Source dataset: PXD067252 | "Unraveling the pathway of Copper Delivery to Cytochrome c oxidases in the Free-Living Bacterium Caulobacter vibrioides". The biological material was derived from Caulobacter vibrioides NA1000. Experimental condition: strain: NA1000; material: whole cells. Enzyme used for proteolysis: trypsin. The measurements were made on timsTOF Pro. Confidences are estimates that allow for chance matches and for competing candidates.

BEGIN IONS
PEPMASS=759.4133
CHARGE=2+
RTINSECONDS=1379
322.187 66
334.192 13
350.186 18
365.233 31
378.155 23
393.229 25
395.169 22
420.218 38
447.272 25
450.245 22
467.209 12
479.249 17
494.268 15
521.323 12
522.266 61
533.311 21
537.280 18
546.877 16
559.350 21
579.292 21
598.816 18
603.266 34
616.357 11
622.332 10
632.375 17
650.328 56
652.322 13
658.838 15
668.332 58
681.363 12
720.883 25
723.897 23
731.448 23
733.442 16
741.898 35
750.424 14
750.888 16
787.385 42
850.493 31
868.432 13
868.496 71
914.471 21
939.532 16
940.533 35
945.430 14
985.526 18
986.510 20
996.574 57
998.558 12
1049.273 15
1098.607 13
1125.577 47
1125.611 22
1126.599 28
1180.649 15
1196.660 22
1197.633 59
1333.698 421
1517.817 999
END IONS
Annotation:
| m/z | ion |
|---|---|
| 420.218 | y4+ |
| 533.311 | y5+ +L |
| 632.375 | y6+ +V |
| 731.448 | y7+ +V |
| 868.496 | y8+ +H |
| 939.532 | y9+ +A |
| 996.574 | y10+ +G |
| 1125.611 | y11+ +Q(deam) |
| 1196.660 | y12+ +A |
| 598.816 | y12++ |
| 1333.698 | y13+ +H |
| 723.897 | y14++ +L |
| 322.187 | b3+ +ALH |
| 393.229 | b4+ +A |
| 522.266 | b5+ +Q(deam) |
| 579.292 | b6+ +G |
| 650.328 | b7+ +A |
| 787.385 | b8+ +H |
| 985.526 | b10+ +VV |
| 1098.607 | b11+ +L |
| 850.493 | y8-H2O+ |
| 658.838 | y13-NH3++ |
| 868.432 | b9-H2O+ |
| 365.233 | a4+ |
| 622.332 | a7+ |
| 750.888 | prec-NH3++ |
| 1517.817 | prec+ |
| 395.169 | int. HAQ(deam)G |
Likeliest peptide: ALHAQ(deam)GAHVVLSGTR
P(correct): 0.99
Mods: deamidation on Q5
Theoretical neutral mass: 1516.8110 Da
Share of listed intensity explained: 76%
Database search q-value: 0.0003
Taxon: Caulobacter vibrioides
Observed mass: 1516.812 Da
Order not shown by the fragments: S12-R15